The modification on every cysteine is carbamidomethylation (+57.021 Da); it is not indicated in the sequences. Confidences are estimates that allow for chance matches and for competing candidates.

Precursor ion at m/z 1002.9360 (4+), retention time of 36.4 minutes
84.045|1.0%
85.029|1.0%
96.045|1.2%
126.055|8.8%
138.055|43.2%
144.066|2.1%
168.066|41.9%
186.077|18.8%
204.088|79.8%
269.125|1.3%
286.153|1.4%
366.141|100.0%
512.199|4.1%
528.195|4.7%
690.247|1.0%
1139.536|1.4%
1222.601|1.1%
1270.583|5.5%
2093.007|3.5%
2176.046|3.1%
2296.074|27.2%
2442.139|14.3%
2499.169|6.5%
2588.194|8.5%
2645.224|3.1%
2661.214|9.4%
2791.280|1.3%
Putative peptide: no reliable match

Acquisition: Sample source (organism): Schistosoma haematobium. The sample: run type: fraction series; strain: Egyptian strain; extract: OFFGEL fraction, trypsin digest; fraction: 10. enzyme=trypsin. Tandem mass spectra were obtained on TripleTOF 5600.